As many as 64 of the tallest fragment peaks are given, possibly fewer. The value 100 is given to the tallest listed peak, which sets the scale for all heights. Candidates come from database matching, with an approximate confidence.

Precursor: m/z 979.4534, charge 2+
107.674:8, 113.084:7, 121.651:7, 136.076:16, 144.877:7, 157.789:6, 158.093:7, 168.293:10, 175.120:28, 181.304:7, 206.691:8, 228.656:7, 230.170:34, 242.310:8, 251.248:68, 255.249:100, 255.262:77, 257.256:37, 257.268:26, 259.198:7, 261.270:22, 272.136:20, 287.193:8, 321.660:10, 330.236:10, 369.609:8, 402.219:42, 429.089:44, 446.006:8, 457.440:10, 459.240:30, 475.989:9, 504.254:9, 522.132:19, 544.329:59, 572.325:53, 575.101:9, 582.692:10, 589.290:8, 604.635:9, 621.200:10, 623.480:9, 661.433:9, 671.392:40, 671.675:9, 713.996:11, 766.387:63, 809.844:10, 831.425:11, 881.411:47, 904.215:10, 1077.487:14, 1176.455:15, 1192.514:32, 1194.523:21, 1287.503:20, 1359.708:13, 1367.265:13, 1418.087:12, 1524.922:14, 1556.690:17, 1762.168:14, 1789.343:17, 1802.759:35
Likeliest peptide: (tmt)-GDGIVC(cam)MDDVYGGTNR
ID confidence: firm, 99%
Alternative assignments: n/a
Error: +2.6 ppm
Bonds covered: 10 of 15
From protein: Cystathionine gamma-lyase (A0A3Q2CUV2)
Taxon: Cyprinodon variegatus
Precursor neutral mass: 1956.892 Da
Residues whose order the peaks leave open: M7-D8, V10-Y11, G12-N15
Peak assignments: 136.08 is immonium Y | 158.09 is y1-NH3 | 175.12 is y1 | 230.17 is whole tag | 259.20 is a1 | 272.14 is y2-NH3 | 287.19 is b1 | 402.22 is b2 | 459.24 is b3 | 504.25 is y5 | 522.13 is int C(cam)MDD | 544.33 is a4 | 572.33 is b4 | 671.39 is b5 | 766.39 is y7 | 831.43 is b6 | 881.41 is y8 | 1077.49 is b8 | 1192.51 is b9 | 1287.50 is y11 | 1556.69 is y14

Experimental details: The analysed material came from Cyprinodon variegatus. Recorded for this sample: run type: fraction series; material: liver; sex: male; TMT mix: 5 ethinyl estradiol 100 ng/L pools and 5 solvent control (DMSO) pools; time: 7 days exposure. Proteins were digested with trypsin. Acquisition instrument: LTQ Orbitrap Elite.